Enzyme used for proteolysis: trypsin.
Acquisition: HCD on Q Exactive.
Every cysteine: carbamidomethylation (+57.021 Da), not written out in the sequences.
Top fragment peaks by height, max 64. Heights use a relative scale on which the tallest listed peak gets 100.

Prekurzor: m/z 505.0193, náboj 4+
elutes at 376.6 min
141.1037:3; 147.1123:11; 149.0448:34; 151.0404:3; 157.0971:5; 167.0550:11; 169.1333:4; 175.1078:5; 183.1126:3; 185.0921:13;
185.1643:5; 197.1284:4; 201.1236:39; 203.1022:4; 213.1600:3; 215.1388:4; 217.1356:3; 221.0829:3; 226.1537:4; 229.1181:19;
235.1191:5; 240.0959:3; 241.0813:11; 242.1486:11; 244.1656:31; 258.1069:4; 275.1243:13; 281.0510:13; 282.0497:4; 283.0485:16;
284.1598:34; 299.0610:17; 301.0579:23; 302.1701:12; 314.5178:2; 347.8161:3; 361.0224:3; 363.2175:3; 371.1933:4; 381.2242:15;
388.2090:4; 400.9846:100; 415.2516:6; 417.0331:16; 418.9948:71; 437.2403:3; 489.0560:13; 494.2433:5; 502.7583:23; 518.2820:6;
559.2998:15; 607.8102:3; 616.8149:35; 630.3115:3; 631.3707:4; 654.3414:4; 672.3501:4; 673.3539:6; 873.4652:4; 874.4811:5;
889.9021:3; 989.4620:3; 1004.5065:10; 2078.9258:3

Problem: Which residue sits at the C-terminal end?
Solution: K, lysine.

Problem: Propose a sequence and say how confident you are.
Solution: {"TTVLQEIDIMNQLHHPK": "confident, 99%"}

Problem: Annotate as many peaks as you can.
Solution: y10++ = 616.81 | b3-H2O = 284.16 | y2 = 244.17 | y8++ = 502.76 | y3 = 381.22 | y9++ = 559.30 | b2-H2O = 185.09 | b3 = 302.17 | y1 = 147.11 | y8 = 1004.51 | y4 = 518.28 | b4 = 415.25 | y11++ = 673.35 | a2 = 175.11 | y8-NH3++ = 494.24 | y7 = 873.47 | b2 = 203.10 | b6-H2O = 654.34 | y5 = 631.37 | int(LQE) = 371.19 | y2-H2O = 226.15 | int(LHH) = 388.21 | b6 = 672.35 | y7++ = 437.24 | y10-H2O++ = 607.81

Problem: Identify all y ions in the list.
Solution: y1, y2, y3, y4, y5, y7, y8, y9, y10 and y11.

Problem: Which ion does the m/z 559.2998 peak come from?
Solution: m/z 559.2998 is assigned as y9++, that is, the last 9 residues (IMNQLHHPK), charge 2+.

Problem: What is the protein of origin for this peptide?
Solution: Protein kinase domain-containing protein (TRIADDRAFT_22731, B3RRX2, Trichoplax adhaerens), residues 32 to 48.